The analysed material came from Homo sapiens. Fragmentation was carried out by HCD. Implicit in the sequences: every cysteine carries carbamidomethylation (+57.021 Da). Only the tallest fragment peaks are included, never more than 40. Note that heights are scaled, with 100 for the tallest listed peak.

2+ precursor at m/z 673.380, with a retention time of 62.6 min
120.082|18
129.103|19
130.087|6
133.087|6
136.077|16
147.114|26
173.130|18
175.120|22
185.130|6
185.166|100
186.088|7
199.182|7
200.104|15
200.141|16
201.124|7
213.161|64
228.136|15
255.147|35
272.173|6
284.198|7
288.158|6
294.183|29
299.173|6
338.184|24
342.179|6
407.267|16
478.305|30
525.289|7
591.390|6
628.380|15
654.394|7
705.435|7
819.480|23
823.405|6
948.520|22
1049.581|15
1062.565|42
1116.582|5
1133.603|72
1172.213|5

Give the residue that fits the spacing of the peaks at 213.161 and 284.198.
The step is 71.037; alanine (A) has residue mass 71.037 and matches it.

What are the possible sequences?
VLANENNIALFK - 99%

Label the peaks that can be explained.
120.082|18 [imm F]
129.103|19 [y1-H2O]
130.087|6 [y1-NH3]
133.087|6 [?]
136.077|16 [?]
147.114|26 [y1]
173.130|18 [?]
175.120|22 [?]
185.130|6 [LA internal]
185.166|100 [a2]
186.088|7 [AN internal]
199.182|7 [?]
200.104|15 [?]
200.141|16 [NI-CO internal]
201.124|7 [?]
213.161|64 [b2]
228.136|15 [NI internal]
255.147|35 [?]
272.173|6 [?]
284.198|7 [b3]
288.158|6 [?]
294.183|29 [y2]
299.173|6 [LAN internal]
338.184|24 [?]
342.179|6 [NNI internal]
407.267|16 [y3]
478.305|30 [y4]
525.289|7 [?]
591.390|6 [y5]
628.380|15 [?]
654.394|7 [?]
705.435|7 [y6]
819.480|23 [y7]
823.405|6 [?]
948.520|22 [y8]
1049.581|15 [?]
1062.565|42 [y9]
1116.582|5 [y10-NH3]
1133.603|72 [y10]
1172.213|5 [?]